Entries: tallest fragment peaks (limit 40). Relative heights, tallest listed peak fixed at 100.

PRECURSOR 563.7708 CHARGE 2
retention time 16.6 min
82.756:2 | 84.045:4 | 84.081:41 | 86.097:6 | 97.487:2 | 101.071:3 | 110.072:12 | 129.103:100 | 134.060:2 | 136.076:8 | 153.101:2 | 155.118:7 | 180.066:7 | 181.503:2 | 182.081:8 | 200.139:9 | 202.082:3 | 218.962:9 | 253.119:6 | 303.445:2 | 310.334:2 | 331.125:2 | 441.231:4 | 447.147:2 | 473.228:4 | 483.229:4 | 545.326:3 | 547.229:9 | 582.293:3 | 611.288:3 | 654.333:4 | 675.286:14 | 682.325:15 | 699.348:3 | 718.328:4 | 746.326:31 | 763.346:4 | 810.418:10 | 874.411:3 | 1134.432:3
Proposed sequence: RM(ox)QDQAKAY, 0.99
Formula: C46H75N15O16S
Theoretical neutral mass: 1125.5237 Da
Mass error: +3.0 ppm
Intensity explained: 46%
Protein match: Tetratricopeptide repeat protein 28 (TTC28, Q96AY4)
Organism: Homo sapiens
Precursor neutral mass: 1125.527 Da
Residues the ladder does not order: R1-D4
Ions assigned:
82.756:2 none | 84.045:4 immonium Q-17 | 84.081:41 immonium K-17 | 86.097:6 none | 97.487:2 none | 101.071:3 immonium Q | 110.072:12 none | 129.103:100 none | 134.060:2 none | 136.076:8 immonium Y | 153.101:2 none | 155.118:7 none | 180.066:7 none | 181.503:2 none | 182.081:8 y1 | 200.139:9 none | 202.082:3 none | 218.962:9 none | 253.119:6 y2 | 303.445:2 none | 310.334:2 none | 331.125:2 none | 441.231:4 none | 447.147:2 none | 473.228:4 b8^2+ | 483.229:4 b4-64 | 545.326:3 none | 547.229:9 b4 | 582.293:3 none | 611.288:3 b5-64 | 654.333:4 none | 675.286:14 b5 | 682.325:15 b6-64 | 699.348:3 none | 718.328:4 a6 | 746.326:31 b6 | 763.346:4 none | 810.418:10 b7-64 | 874.411:3 b7 | 1134.432:3 none

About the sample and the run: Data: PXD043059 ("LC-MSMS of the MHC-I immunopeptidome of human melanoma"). Sample species: Homo sapiens. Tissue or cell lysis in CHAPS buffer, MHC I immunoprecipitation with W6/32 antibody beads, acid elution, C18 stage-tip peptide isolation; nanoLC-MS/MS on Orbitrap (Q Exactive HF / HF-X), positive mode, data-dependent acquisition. Conditions of this sample: extract: MHC class I immunoprecipitated peptides. Sample preparation did not include digestion with a protease.